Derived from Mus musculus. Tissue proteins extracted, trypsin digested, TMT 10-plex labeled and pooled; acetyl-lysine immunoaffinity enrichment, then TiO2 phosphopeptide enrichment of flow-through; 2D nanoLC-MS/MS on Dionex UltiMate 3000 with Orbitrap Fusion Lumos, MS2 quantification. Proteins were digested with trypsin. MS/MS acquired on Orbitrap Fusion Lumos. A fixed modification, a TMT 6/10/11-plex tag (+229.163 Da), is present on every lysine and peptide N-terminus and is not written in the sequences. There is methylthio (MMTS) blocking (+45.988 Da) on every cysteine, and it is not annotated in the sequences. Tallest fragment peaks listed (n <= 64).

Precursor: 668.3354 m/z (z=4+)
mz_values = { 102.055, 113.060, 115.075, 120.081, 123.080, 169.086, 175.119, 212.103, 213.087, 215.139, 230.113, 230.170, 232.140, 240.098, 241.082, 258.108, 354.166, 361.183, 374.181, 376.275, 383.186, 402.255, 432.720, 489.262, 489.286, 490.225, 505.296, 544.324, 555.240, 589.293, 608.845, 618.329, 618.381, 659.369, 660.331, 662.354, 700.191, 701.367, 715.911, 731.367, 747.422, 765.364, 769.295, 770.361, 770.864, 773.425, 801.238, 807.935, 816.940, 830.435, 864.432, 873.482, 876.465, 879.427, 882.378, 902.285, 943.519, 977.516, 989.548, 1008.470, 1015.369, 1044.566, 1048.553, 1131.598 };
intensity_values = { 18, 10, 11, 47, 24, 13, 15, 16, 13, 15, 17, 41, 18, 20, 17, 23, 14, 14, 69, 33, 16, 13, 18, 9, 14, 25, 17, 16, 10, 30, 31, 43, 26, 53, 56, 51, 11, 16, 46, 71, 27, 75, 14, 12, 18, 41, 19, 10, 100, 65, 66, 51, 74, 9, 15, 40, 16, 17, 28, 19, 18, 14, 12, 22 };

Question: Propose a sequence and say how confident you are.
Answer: TASEM[Oxidation]VLADDNFSTIVAAVEEGR (very high)

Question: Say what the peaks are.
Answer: 765.364 (b5); 731.367 (y7); 864.432 (b6); 830.435 (y8); 660.331 (y6); 120.081 (imm F); 618.329 (b4); 230.170 (whole tag); 589.293 (y5); 490.225 (y4); 1131.598 (y11); 102.055 (imm E); 232.140 (y2); 977.516 (b7); 701.367 (b5-CH4SO); 943.519 (y9); 175.119 (y1); 489.286 (b3); 361.183 (y3); 1044.566 (y10); 402.255 (b2); 1048.553 (b8)

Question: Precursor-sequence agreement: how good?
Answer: Calculated m/z: 668.3337; error: +2.5 ppm.

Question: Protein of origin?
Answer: Sarcoplasmic/endoplasmic reticulum calcium ATPase 1 (Atp2a1, Q8R429), residues 729 to 751; the same sequence is also encoded elsewhere (other genes: 1).

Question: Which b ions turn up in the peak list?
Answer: b2, b3, b4, b5, b6, b7 and b8.

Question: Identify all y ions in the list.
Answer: y1, y2, y3, y4, y5, y6, y7, y8, y9, y10 and y11.